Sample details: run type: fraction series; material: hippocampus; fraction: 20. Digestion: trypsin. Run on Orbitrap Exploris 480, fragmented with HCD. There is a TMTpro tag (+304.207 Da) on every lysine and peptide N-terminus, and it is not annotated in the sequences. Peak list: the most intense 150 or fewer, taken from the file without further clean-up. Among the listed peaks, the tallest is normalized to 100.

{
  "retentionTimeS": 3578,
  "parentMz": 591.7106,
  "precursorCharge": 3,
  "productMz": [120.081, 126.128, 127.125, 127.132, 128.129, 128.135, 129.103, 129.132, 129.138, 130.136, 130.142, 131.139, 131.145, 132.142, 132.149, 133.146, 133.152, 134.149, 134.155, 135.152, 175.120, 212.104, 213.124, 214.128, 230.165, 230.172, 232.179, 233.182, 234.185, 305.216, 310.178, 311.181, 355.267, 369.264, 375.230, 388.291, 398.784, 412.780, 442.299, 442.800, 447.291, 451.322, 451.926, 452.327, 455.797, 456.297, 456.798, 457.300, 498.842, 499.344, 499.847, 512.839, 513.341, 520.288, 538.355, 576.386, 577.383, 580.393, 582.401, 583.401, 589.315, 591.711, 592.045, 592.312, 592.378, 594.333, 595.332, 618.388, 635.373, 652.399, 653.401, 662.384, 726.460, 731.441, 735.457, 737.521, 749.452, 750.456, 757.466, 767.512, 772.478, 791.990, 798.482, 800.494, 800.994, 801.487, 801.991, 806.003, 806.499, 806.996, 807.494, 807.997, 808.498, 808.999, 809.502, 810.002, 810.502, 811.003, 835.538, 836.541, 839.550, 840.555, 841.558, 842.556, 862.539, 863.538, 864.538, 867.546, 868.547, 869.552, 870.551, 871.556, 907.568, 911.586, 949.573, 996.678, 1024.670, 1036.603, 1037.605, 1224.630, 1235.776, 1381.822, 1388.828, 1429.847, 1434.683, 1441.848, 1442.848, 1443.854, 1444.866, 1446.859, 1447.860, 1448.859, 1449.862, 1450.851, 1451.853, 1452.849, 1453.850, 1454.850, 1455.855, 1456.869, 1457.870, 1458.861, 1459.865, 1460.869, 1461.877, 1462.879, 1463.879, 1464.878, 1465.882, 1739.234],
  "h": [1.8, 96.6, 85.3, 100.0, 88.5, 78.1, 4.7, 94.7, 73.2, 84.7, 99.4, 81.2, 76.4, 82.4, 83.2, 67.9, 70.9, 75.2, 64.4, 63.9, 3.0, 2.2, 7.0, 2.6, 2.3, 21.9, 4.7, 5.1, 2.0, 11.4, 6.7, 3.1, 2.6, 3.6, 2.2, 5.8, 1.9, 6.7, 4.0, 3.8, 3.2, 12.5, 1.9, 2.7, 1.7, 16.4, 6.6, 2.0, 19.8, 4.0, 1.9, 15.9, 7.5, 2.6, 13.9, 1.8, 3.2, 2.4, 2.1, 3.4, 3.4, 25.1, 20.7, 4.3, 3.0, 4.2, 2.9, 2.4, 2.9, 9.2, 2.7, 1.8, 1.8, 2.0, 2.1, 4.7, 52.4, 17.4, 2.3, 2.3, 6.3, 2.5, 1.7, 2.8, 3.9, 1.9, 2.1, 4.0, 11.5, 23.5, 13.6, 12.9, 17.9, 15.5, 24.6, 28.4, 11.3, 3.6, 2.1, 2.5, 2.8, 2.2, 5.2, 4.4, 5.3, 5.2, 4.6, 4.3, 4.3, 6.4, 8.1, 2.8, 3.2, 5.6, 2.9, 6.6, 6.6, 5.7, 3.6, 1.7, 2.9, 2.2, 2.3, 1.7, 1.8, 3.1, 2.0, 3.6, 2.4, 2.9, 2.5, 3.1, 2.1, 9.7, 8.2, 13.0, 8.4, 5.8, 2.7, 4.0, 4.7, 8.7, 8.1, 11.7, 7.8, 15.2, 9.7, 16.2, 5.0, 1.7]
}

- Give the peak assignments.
  y1 +K (451.322) | y2 +S (538.355) | y3 +N (652.399) | y4 +P (749.452) | y4^2+ (375.230) | y5 +L (862.539) | y6 +S (949.573) | y7 +S (1036.603) | b1 +K (737.521) | b1^2+ (369.264) | b2^2+ +S (412.780) | b3 +S (911.586) | b3^2+ (456.297) | b4 +L (1024.670) | b4^2+ (512.839) | b6 +PN (1235.776) | b6^2+ (618.388) | y3-NH3 (635.373) | y4-H2O (731.441) | b3-H2O^2+ (447.291) | a4 (996.678) | parent^3+ (591.711) | whole tag (305.216) | tag reporter (126.128) | tag reporter (127.125) | tag reporter (127.132) | tag reporter (128.129) | tag reporter (128.135) | tag reporter (129.132) | tag reporter (129.138) | tag reporter (130.136) | tag reporter (130.142) | tag reporter (131.139) | tag reporter (131.145) | tag reporter (132.142) | tag reporter (132.149) | tag reporter (133.146) | tag reporter (133.152) | tag reporter (134.149) | tag reporter (134.155) | tag reporter (135.152) | y1 13C (452.327) | b3^2+ 13C (456.798) | b3^2+ 13C2 (457.300) | b4^2+ 13C (513.341) | parent^3+ 13C (592.045) | parent^3+ 13C2 (592.378) | y3 13C (653.401) | y4 13C (750.456) | y5 13C (863.538) | y5 13C2 (864.538) | y7 13C (1037.605)

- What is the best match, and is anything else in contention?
  KSSLPNSK
Assignment confidence: confident

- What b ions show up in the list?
  b1, b2, b3, b4 and b6.

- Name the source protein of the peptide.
  Receptor-type tyrosine-protein phosphatase delta (Ptprd, Q64487), residues 1301 to 1308 (other genes whose proteins hold it: 1).

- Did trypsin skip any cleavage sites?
  It contains 1, located after K1.

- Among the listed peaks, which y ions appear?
  y1, y2, y3, y4, y5, y6 and y7.